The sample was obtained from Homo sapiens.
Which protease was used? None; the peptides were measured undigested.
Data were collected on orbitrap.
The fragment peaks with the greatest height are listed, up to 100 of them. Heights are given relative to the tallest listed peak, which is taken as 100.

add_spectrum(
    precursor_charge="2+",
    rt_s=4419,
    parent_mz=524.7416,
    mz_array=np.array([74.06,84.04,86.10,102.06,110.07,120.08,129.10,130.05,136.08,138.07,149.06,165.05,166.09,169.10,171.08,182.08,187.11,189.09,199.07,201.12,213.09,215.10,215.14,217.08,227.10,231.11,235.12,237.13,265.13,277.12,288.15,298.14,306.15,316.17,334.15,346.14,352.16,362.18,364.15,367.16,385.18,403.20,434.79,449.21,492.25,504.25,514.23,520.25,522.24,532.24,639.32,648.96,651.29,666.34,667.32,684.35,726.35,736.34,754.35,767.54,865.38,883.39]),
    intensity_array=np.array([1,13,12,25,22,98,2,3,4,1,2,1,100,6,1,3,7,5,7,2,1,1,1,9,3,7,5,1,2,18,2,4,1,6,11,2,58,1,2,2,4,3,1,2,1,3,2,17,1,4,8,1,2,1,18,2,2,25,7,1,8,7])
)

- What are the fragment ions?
  - y_1, 166.09
- b_2, 215.10
- b_3, 352.16
- b_4, 449.21
- b_5, 520.25
- b_6, 667.32
- b_7, 754.35
- b_8, 883.39
- y_2-H2O, 277.12
- y_3-H2O, 364.15
- b_3-H2O, 334.15
- b_7-H2O, 736.34
- b_8-H2O, 865.38
- a_2, 187.11
- a_6, 639.32
- internal-PA, 169.10
- internal-SE-CO, 189.09
- internal-SE-H2O, 199.07
- internal-SE, 217.08
- internal-HP, 235.12
- internal-VH, 237.13
- internal-HPA, 306.15
- internal-PAF, 316.17
- internal-PAFS, 403.20
- internal-PAFSE, 532.24
- imm(E-H2O), 84.04
- imm(E), 102.06
- imm(H), 110.07
- imm(F), 120.08

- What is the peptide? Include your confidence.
  DVHPAFSEF
Conf.: near certain, 99%

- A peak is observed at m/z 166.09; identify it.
  The ion observed at m/z 166.09 is y_1. It represents the last residue (F), charge 1+.

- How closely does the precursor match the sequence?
  The error is +2.4 ppm, given a calculated m/z of 524.7404.